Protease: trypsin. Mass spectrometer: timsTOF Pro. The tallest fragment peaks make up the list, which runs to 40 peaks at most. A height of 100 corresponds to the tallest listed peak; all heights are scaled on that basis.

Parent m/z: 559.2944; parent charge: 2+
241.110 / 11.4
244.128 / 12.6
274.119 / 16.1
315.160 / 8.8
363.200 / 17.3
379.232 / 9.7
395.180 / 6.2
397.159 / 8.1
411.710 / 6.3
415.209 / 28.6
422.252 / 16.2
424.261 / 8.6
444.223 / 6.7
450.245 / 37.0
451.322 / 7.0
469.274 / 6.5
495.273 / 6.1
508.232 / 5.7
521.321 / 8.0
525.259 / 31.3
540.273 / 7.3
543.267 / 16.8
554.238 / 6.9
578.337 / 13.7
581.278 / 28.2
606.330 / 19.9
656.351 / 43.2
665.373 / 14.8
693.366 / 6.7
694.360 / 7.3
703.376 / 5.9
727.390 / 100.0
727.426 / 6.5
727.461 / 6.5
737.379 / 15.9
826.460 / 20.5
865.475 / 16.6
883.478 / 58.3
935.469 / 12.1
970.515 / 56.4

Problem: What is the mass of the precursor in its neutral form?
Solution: Mass (neutral) 1116.574 Da, computed as (m/z − 1.00728) × 2.

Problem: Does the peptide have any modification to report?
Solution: No, there is none to report.

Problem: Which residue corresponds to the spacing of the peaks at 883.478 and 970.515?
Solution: Observed difference: 87.037. Matching residue: serine (S). Residue mass: 87.032.

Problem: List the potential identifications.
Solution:
1. FSGVALQHMK, probability 99%

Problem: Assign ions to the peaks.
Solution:
727.39,y6
883.48,y8
970.52,y9
656.35,y5
450.25,internal-ALQH
525.26,y4-18
415.21,y3
826.46,y7
543.27,y4
274.12,b3-18
244.13,internal-SGV
444.22,b5-18
411.71,b8-18^2
703.38,b7

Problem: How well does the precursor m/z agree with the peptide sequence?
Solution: Theoretical m/z = 559.2948, thus error = -0.7 ppm.